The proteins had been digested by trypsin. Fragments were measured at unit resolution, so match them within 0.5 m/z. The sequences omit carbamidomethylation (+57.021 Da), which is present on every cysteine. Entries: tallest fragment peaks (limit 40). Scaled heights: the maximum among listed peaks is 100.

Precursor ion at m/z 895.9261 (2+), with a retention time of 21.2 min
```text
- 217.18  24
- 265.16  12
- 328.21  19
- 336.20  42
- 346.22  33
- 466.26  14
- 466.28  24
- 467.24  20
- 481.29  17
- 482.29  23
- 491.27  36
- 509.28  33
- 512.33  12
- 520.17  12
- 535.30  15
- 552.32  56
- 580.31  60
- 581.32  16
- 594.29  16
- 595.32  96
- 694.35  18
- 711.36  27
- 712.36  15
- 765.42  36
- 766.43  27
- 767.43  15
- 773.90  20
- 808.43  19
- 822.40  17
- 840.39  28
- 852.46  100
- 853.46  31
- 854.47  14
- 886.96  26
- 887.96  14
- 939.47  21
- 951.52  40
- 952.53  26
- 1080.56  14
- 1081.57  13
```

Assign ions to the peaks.
852.46 = y8 | 595.32 = y5 | 580.31 = b5 | 552.32 = a5 | 951.52 = y9 | 491.27 = b4-H2O | 765.42 = y7 | 509.28 = b4 | 346.22 = b3 | 853.46 = y8+i | 840.39 = b7 | 711.36 = b6 | 886.96 = precursor-H2O^2 | 952.53 = y9+i | 217.18 = a2 | 466.28 = y4 | 939.47 = b8 | 773.90 = y14^2 | 328.21 = b3-H2O | 694.35 = b6-NH3 | 481.29 = a4 | 822.40 = b7-H2O | 581.32 = b5+i | 712.36 = b6+i | 1080.56 = y10

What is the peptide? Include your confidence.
{"MLTYAMEVSGIEGSFR": "very strong"}

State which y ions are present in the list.
y4, y5, y7, y8, y9, y10 and y14.